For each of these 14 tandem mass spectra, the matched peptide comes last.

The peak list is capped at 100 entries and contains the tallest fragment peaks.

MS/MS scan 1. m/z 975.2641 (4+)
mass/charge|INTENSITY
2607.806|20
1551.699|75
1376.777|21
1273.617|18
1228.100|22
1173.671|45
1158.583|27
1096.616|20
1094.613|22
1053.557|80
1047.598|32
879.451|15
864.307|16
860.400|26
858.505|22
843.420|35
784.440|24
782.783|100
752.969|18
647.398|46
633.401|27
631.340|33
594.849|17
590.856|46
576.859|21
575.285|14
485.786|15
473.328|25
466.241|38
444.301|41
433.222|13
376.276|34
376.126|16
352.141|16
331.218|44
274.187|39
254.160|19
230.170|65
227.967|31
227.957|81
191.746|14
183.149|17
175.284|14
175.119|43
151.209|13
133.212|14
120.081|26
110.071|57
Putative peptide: [TMT6plex]-TLPQDTSADDYDPRPDFK[TMT6plex]PIIPLPDEVEVR at M+1 (90%)
Chemical formula: C169[13C]8H276N40[15N]2O56
Share of listed intensity explained: 51%
Peak assignments: 120.081 [immonium F] | 175.119 [y1] | 230.170 [tag ion] | 254.160 [int(PR)] | 274.187 [y2] | 331.218 [b1] | 444.301 [b2] | 466.241 [int(DPRP)] | 631.340 [y5] | 782.783 [y18^3] | 784.440 [b5] | 843.420 [y7] | 1053.557 [y9] | 1158.583 [b9] | 1173.671 [y18^2] | 1273.617 [b10] | 1376.777 [y12] | 1551.699 [b12]

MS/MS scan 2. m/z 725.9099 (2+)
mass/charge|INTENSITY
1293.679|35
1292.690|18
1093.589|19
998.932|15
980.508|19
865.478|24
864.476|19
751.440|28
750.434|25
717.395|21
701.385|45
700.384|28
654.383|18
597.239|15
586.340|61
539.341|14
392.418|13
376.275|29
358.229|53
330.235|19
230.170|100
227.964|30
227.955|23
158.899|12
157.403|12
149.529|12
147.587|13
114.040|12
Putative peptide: [TMT6plex]-QLDNPNYK[TMT6plex] at M+1 (99%)
Chemical formula: C59[13C]8H106N14[15N]2O19
Share of listed intensity explained: 61%
Peak assignments: 230.170 [tag ion] | 330.235 [a1] | 358.229 [b1] | 376.275 [y1] | 539.341 [y2] | 586.340 [b3] | 700.384 [b4] | 701.385 [b4 M+1] | 750.434 [y4] | 751.440 [y4 M+1] | 864.476 [y5] | 865.478 [y5 M+1]

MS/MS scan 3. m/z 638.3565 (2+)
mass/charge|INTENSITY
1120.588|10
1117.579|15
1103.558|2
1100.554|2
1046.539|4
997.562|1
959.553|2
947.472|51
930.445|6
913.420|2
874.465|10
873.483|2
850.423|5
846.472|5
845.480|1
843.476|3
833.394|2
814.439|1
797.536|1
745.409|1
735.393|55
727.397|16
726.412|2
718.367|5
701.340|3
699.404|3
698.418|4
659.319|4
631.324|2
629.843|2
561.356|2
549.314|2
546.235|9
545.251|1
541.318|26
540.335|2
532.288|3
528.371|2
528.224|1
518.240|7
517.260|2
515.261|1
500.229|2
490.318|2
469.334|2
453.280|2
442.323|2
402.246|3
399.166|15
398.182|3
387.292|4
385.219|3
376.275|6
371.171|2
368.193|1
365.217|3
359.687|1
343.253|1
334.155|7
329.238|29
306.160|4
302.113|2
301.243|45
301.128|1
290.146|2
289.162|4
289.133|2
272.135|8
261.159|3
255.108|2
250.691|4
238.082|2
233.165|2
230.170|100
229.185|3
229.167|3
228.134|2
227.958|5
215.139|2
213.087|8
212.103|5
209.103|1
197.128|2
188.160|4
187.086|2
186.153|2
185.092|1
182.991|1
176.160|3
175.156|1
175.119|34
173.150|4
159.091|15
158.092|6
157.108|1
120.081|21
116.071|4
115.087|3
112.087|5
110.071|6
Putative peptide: [TMT6plex]-VPN[Deamidated]WFLNR (99%)
Chemical formula: C58[13C]4H91N14[15N]O14
Share of listed intensity explained: 75%
Peak assignments: 112.087 [immonium R-NH3] | 120.081 [immonium F] | 157.108 [y1-H2O] | 158.092 [y1-NH3] | 159.091 [immonium W] | 175.119 [y1] | 185.092 [int(PN[Deamidated]-CO)] | 213.087 [int(PN[Deamidated])] | 228.134 [int(LN)] | 230.170 [tag ion] | 233.165 [int(FL-CO)] | 261.159 [int(FL)] | 272.135 [y2-NH3] | 289.162 [y2] | 301.243 [a1] | 302.113 [int(N[Deamidated]W)] | 306.160 [int(WF-CO)] | 329.238 [b1] | 334.155 [int(WF)] | 359.687 [y5-NH3^2] | 385.219 [y3-NH3] | 399.166 [int(PN[Deamidated]W)] | 402.246 [y3] | 532.288 [y4-NH3] | 541.318 [b3] | 546.235 [int(PN[Deamidated]WF)] | 549.314 [y4] | 629.843 [prec-NH3^2] | 659.319 [int(PN[Deamidated]WFL)] | 699.404 [a4] | 718.367 [y5-NH3] | 727.397 [b4] | 735.393 [y5] | 833.394 [y6-NH3] | 846.472 [a5] | 850.423 [y6] | 874.465 [b5] | 930.445 [y7-NH3] | 947.472 [y7]

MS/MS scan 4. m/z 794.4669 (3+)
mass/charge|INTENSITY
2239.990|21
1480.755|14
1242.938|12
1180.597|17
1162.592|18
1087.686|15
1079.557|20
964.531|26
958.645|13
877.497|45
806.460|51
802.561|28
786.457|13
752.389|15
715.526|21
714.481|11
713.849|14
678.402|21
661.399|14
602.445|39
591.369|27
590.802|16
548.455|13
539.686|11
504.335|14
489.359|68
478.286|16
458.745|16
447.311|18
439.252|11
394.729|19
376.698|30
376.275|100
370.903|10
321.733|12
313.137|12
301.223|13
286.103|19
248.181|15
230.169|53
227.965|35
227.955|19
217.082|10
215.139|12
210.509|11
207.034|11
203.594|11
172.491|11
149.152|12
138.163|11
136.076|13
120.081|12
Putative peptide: [TMT6plex]-FTLSQASDTLEGVSLLLK[TMT6plex] at M+1 (99%)
Chemical formula: C102[13C]8H184N22[15N]2O33
Share of listed intensity explained: 56%
Peak assignments: 120.081 [immonium F] | 215.139 [int(TL)] | 217.082 [int(DT)] | 230.169 [tag ion] | 376.275 [y1] | 478.286 [b2] | 489.359 [y2] | 591.369 [b3] | 602.445 [y3] | 678.402 [b4] | 715.526 [y4] | 802.561 [y5] | 806.460 [b5] | 877.497 [b6] | 958.645 [y7] | 964.531 [b7] | 1079.557 [b8] | 1087.686 [y8] | 1162.592 [b9-H2O] | 1180.597 [b9]

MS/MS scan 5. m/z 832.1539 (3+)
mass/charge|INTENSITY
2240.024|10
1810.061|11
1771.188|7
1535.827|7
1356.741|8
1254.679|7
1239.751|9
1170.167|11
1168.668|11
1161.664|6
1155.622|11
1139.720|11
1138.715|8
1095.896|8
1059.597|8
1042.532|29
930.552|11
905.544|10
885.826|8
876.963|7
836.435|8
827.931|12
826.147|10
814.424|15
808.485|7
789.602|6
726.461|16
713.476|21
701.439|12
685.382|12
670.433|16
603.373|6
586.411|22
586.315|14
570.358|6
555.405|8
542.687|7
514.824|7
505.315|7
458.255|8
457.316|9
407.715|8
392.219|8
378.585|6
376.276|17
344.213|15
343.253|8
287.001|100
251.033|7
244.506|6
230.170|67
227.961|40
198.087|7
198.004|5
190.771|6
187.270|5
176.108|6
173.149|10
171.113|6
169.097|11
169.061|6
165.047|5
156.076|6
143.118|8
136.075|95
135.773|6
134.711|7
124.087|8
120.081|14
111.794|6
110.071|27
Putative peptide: [TMT6plex]-NNQVEIDLVTPEGLRPLK[TMT6plex] at M+1 (99%)
Chemical formula: C105[13C]8H191N27[15N]2O33
Share of listed intensity explained: 29%
Peak assignments: 230.170 [tag ion] | 344.213 [b1] | 376.276 [y1] | 458.255 [b2] | 586.315 [b3] | 586.411 [y3] | 685.382 [b4] | 726.461 [y11^2] | 814.424 [b5] | 826.147 [prec-NH3^3] | 1042.532 [b7] | 1059.597 [b17^2] | 1138.715 [y8] | 1139.720 [y8 M+1] | 1155.622 [b8] | 1239.751 [y9] | 1254.679 [b9]

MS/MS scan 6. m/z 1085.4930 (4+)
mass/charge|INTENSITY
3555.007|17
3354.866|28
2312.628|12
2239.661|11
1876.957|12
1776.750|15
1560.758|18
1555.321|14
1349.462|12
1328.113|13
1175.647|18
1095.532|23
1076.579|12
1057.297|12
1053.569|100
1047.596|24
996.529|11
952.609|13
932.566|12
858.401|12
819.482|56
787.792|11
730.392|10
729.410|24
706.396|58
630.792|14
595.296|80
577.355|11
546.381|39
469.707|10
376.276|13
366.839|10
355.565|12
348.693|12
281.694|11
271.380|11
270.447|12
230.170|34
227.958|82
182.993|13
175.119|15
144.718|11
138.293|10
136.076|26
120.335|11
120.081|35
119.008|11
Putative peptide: [TMT6plex]-LAYEIIDQYFTDEGEQTNMAPSSDGAQYNFDPHADR at M+1 (85%); or another sequence or form (15%)
Chemical formula: C186[13C]4H274N47[15N]O67S
Share of listed intensity explained: 37%
Peak assignments: 120.081 [immonium F] | 136.076 [immonium Y] | 175.119 [y1] | 230.170 [tag ion] | 577.355 [b3] | 595.296 [y5] | 706.396 [b4] | 819.482 [b5] | 932.566 [b6] | 1047.596 [b7] | 1175.647 [b8] | 1776.750 [y16]

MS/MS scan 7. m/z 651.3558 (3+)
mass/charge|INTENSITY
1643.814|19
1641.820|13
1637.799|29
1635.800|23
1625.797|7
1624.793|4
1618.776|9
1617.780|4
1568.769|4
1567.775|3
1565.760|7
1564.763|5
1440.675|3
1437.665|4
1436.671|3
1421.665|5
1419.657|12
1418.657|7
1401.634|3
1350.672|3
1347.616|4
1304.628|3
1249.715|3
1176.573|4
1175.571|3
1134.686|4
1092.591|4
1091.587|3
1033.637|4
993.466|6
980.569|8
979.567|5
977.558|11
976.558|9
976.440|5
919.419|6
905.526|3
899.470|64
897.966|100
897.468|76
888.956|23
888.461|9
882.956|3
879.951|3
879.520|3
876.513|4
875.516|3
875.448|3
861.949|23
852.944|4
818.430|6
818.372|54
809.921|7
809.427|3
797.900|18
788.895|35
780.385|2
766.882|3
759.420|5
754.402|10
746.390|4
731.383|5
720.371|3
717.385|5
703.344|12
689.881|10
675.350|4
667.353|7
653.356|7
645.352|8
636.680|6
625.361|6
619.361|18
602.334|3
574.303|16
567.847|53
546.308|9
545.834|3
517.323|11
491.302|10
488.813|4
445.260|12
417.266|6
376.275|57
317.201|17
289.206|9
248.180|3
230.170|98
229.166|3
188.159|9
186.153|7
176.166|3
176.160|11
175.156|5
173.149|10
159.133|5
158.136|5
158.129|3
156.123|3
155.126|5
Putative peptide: [TMT6plex]-SQEEDTGK[TMT6plex]QDK[TMT6plex] (99%)
Chemical formula: C73[13C]12H141N18[15N]3O30
Share of listed intensity explained: 43%
Peak assignments: 230.170 [tag ion] | 289.206 [a1] | 317.201 [b1] | 376.275 [y1] | 417.266 [a2] | 445.260 [b2] | 488.813 [y4^2] | 491.302 [y2] | 517.323 [y5^2] | 546.308 [a3] | 567.847 [y6^2] | 574.303 [b3] | 602.334 [y3-NH3] | 619.361 [y3] | 625.361 [y7^2] | 645.352 [prec-H2O^3] | 667.353 [b8^2] | 675.350 [a4] | 689.881 [y8^2] | 703.344 [b4] | 731.383 [b9^2] | 754.402 [y9^2] | 780.385 [b10-NH3^2] | 788.895 [b10^2] | 809.427 [y10-H2O^2] | 809.921 [y10-NH3^2] | 818.372 [b5] | 818.430 [y10^2] | 919.419 [b6] | 976.440 [b7] | 1033.637 [y5] | 1134.686 [y6] | 1249.715 [y7]

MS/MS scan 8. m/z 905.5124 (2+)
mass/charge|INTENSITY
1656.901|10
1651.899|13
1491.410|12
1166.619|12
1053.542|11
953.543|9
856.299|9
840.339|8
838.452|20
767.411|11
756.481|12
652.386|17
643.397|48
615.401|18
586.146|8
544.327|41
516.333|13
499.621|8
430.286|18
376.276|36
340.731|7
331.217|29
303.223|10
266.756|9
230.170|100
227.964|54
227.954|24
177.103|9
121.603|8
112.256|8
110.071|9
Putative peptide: [TMT6plex]-TVNVISQADFEK[TMT6plex] at M+1 (99%)
Chemical formula: C75[13C]8H135N17[15N]2O25
Share of listed intensity explained: 66%
Peak assignments: 230.170 [tag ion] | 303.223 [a1] | 331.217 [b1] | 376.276 [y1] | 430.286 [b2] | 516.333 [a3] | 544.327 [b3] | 615.401 [a4] | 643.397 [b4] | 652.386 [y3] | 756.481 [b5] | 767.411 [y4] | 838.452 [y5] | 1053.542 [y7] | 1166.619 [y8]

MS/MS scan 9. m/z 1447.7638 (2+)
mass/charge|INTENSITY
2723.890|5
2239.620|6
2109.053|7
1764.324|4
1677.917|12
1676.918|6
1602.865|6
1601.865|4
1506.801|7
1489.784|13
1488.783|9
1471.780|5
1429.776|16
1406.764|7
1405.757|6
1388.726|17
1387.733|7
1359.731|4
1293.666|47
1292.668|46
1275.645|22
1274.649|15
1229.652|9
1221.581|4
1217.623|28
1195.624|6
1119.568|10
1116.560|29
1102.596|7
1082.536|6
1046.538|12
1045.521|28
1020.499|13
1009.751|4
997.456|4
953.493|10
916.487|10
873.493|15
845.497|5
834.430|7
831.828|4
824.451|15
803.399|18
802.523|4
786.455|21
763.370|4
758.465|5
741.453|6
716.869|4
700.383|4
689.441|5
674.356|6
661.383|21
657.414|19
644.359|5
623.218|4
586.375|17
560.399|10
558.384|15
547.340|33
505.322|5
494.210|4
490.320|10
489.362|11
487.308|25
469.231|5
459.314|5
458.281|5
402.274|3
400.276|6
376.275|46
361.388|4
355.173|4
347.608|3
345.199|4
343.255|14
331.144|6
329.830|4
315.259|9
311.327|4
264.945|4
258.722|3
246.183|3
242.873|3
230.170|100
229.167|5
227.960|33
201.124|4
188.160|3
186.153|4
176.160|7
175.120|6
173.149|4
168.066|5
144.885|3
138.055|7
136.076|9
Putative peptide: [TMT6plex]-LGSVAESTQDGITLPLEEYNGNK[TMT6plex] at M+1 (99%)
Chemical formula: C120[13C]8H207N29[15N]2O44
Share of listed intensity explained: 66%
Peak assignments: 136.076 [immonium Y] | 230.170 [tag ion] | 315.259 [a1] | 343.255 [b1] | 376.275 [y1] | 400.276 [b2] | 459.314 [a3] | 469.231 [int(PLEE)] | 487.308 [b3] | 490.320 [y2] | 547.340 [y3] | 558.384 [a4] | 586.375 [b4] | 644.359 [y4-NH3] | 657.414 [b5] | 661.383 [y4] | 758.465 [a6] | 786.455 [b6] | 824.451 [y5] | 845.497 [a7] | 873.493 [b7] | 953.493 [y6] | 1045.521 [y17-H2O^2] | 1082.536 [y7] | 1102.596 [b9] | 1195.624 [y8] | 1217.623 [b10] | 1274.649 [b11] | 1275.645 [y9-NH3] | 1292.668 [y9] | 1293.666 [y9 M+1] | 1359.731 [a12] | 1387.733 [b12] | 1388.726 [y10-NH3] | 1405.757 [y10] | 1406.764 [y10 M+1] | 1488.783 [b13] | 1489.784 [y11-NH3] | 1506.801 [y11] | 1601.865 [b14] | 1602.865 [y12-NH3] | 1676.918 [y13] | 1677.917 [y13 M+1]

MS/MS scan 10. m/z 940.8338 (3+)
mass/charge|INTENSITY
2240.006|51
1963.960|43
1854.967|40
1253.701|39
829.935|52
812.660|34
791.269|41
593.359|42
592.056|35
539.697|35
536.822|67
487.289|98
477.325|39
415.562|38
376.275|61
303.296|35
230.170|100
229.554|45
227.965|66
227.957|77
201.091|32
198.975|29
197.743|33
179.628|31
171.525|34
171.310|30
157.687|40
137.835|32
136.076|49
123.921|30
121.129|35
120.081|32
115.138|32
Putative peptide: [TMT6plex]-AK[TMT6plex]GEEVIQDDDYFTC[Carbamidomethyl]ITK[TMT6plex] at M+1 (90%)
Chemical formula: C116[13C]12H202N25[15N]3O40S
Share of listed intensity explained: 37%
Peak assignments: 120.081 [immonium F] | 136.076 [immonium Y] | 230.170 [tag ion] | 376.275 [y1] | 477.325 [y2] | 487.289 [b5^2] | 536.822 [b6^2] | 593.359 [b7^2] | 829.935 [b11^2]

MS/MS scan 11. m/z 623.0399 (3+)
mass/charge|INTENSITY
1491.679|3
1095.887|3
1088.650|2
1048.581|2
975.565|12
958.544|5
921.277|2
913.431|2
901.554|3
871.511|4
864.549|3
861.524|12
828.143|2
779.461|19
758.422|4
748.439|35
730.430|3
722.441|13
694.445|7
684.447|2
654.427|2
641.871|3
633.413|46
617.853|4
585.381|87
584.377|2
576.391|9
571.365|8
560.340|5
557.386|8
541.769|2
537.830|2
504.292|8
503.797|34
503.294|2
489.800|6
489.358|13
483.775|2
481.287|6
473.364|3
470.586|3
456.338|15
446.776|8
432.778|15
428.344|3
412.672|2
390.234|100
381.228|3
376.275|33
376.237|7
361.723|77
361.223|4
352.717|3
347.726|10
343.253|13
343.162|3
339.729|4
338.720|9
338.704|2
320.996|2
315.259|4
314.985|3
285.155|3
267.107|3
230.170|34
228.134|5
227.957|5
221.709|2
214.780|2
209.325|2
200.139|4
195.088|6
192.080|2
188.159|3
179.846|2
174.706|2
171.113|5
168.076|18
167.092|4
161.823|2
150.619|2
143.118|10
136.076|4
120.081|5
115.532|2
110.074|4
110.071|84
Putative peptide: [TMT6plex]-LLEHGINLDGSLK[TMT6plex] (99%)
Chemical formula: C78[13C]8H145N19[15N]2O24
Share of listed intensity explained: 79%
Peak assignments: 110.071 [immonium H] | 143.118 [int(GI-CO)] | 167.092 [int(HG-CO)] | 171.113 [int(GI)] | 195.088 [int(HG)] | 200.139 [int(IN-CO)] | 228.134 [int(IN)] | 230.170 [tag ion] | 267.107 [int(EH)] | 285.155 [int(GIN)] | 315.259 [a1] | 343.162 [int(NLD)] | 343.253 [b1] | 352.717 [b4-H2O^2] | 361.723 [b4^2] | 376.275 [y1] | 381.228 [b5-H2O^2] | 390.234 [b5^2] | 428.344 [a2] | 446.776 [b6^2] | 456.338 [b2] | 489.358 [y2] | 503.797 [b7^2] | 557.386 [a3] | 560.340 [b8^2] | 576.391 [y3] | 585.381 [b3] | 617.853 [b9^2] | 633.413 [y4] | 641.871 [y10^2] | 694.445 [a4] | 722.441 [b4] | 730.430 [y5-H2O] | 748.439 [y5] | 779.461 [b5] | 861.524 [y6] | 958.544 [y7-NH3] | 975.565 [y7] | 1088.650 [y8]

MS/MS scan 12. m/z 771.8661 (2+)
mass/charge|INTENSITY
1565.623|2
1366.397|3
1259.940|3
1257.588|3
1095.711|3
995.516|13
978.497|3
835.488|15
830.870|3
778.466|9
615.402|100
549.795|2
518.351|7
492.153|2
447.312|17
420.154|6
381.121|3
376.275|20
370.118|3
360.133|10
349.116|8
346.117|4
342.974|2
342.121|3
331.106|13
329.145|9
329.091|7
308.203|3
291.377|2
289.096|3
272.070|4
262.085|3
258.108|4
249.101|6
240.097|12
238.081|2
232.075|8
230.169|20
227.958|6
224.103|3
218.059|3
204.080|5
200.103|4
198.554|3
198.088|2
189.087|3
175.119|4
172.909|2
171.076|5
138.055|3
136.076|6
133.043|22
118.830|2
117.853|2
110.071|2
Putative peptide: STC[Carbamidomethyl]AQC[Carbamidomethyl]GYPAAK[TMT6plex] (99%)
Chemical formula: C61[13C]4H104N17[15N]O21S2
Share of listed intensity explained: 74%
Peak assignments: 133.043 [immonium C(cam)] | 136.076 [immonium Y] | 171.076 [b2-H2O] | 189.087 [b2] | 200.103 [int(AQ)] | 204.080 [int(C[Carbamidomethyl]A-CO)] | 218.059 [int(C[Carbamidomethyl]G)] | 230.169 [tag ion] | 232.075 [int(C[Carbamidomethyl]A)] | 262.085 [int(TC[Carbamidomethyl])] | 289.096 [int(QC[Carbamidomethyl])] | 331.106 [b3-H2O] | 346.117 [int(QC[Carbamidomethyl]G)] | 349.116 [b3] | 360.133 [int(C[Carbamidomethyl]AQ)] | 376.275 [y1] | 381.121 [int(C[Carbamidomethyl]GY)] | 420.154 [b4] | 447.312 [y2] | 518.351 [y3] | 615.402 [y4] | 778.466 [y5] | 835.488 [y6] | 978.497 [y7-NH3] | 995.516 [y7]

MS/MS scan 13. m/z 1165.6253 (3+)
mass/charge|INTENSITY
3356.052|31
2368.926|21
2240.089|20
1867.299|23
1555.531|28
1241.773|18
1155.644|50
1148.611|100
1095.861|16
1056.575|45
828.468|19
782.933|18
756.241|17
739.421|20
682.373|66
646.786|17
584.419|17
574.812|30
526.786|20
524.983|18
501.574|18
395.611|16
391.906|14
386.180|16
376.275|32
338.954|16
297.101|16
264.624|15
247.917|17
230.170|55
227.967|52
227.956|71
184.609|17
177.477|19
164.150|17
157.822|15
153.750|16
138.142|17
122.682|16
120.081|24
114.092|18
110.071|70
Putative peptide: [TMT6plex]-IEEINLDVHAISQLQEQGVPPTNDTFK[TMT6plex] at M+1 (90%)
Chemical formula: C149[13C]8H251N37[15N]2O50
Share of listed intensity explained: 44%
Peak assignments: 110.071 [immonium H] | 120.081 [immonium F] | 230.170 [tag ion] | 376.275 [y1] | 574.812 [y8^2] | 682.373 [b10^2] | 739.421 [y4] | 828.468 [b5] | 1056.575 [b7] | 1148.611 [y8] | 1155.644 [b8]

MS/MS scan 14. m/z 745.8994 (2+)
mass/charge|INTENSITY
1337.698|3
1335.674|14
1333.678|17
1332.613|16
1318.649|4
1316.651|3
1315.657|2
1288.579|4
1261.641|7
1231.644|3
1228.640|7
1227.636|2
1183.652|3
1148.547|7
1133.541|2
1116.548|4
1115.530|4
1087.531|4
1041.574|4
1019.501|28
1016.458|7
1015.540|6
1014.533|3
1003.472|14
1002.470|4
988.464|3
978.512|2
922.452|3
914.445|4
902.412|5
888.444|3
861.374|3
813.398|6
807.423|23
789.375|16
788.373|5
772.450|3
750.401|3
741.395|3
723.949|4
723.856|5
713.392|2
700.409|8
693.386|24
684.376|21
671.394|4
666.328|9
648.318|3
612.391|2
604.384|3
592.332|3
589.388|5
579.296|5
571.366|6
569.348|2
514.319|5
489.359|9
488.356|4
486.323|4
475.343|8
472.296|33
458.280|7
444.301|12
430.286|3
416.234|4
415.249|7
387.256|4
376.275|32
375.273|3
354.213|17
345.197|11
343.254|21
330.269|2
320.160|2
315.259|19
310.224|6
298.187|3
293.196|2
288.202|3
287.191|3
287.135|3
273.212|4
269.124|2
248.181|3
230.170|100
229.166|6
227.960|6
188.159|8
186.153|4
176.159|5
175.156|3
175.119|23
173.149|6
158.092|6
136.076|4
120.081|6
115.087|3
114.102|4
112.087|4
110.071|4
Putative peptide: [TMT6plex]-LEPDGC[Carbamidomethyl]N[Deamidated]VK[TMT6plex] (85%); or another sequence or form (15%)
Chemical formula: C58[13C]8H109N13[15N]2O21S
Share of listed intensity explained: 43%
Peak assignments: 230.170 [tag ion] | 315.259 [a1] | 343.254 [b1] | 376.275 [y1] | 444.301 [a2] | 472.296 [b2] | 475.343 [y2] | 569.348 [b3] | 684.376 [b4] | 741.395 [b5] | 750.401 [y4] | 807.423 [y5] | 922.452 [y6] | 988.464 [a7] | 1002.470 [y7-NH3] | 1016.458 [b7] | 1019.501 [y7] | 1087.531 [a8] | 1115.530 [b8] | 1148.547 [y8]

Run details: Species of origin: Drosophila melanogaster. The study asks how the Cul4-DDB1 substrate receptor BRWD3 controls H3K4 methylation in Drosophila. Anti-HA immunoprecipitates from embryos expressing BRWD3-HA and from Oregon-R control embryos (three biological replicates each) were TMT-labelled, pooled and analysed together to find BRWD3 interactors. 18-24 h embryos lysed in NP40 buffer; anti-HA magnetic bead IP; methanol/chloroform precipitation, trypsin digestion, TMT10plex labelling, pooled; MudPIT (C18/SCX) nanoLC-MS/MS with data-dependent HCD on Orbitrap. Digestion enzyme: trypsin. Which instrument and fragmentation? Orbitrap Fusion and HCD.